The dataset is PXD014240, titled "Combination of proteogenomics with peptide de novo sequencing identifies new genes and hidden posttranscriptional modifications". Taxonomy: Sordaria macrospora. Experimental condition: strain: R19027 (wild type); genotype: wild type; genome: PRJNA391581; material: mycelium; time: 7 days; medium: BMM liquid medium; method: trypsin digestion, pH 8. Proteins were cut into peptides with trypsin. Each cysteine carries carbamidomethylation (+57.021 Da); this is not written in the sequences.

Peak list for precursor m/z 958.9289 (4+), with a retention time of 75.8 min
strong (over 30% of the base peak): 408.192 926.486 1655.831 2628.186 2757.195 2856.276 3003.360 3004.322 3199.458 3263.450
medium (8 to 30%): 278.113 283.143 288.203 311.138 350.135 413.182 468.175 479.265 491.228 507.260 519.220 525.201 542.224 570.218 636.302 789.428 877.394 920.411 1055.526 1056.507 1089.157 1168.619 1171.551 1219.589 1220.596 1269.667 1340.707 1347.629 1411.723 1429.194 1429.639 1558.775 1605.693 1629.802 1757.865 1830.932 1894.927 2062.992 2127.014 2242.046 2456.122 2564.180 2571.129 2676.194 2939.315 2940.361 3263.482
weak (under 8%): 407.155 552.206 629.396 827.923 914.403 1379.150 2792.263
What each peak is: 288.203 y_2 +IR, 629.396 y_5 +VLE, 789.428 y_6 +C, 926.486 y_7 +H, 1055.526 y_8 +E, 1168.619 y_9 +L, 1269.667 y_10 +T, 1340.707 y_11 +A, 1411.723 y_12 +A, 1558.775 y_13 +M[Oxidation], 1629.802 y_14 +A, 1757.865 y_15 +Q, 1894.927 y_16 +H, 2127.014 y_18 +TM, 2242.046 y_19 +D, 2456.122 y_21 +DV, 2571.129 y_22 +D, 2628.186 y_23 +G, 2757.195 y_24 +E, 2856.276 y_25 +V, 3003.360 y_26 +F, 3263.482 y_28 +PY, 278.113 b_3 +GYG, 570.218 b_5 +YE, 1830.932 y_16-CH4SO, 2564.180 y_23-CH4SO, 552.206 b_5-H2O, 542.224 a_5, 283.143 internal YF-CO, 311.138 internal YF, 350.135 internal GYE, 408.192 internal PYF, 507.260 internal PYFV, 636.302 internal PYFVE
Potential peptides:
  GYGYEPYFVEGDDVDTMHQAM[Oxidation]AATLEHCVLEIR (99%)
Elemental formula: C167H246N42O56S3 | Error: +0.3 ppm | Cleavages seen: 23 of 32 | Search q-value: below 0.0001 | Species: Sordaria macrospora | Neutral mass: 3831.686 Da | Order not shown by the fragments: G1-G3, Y4-E5, P6-Y7, D13-V14, T16-M17, V29-E31, I32-R33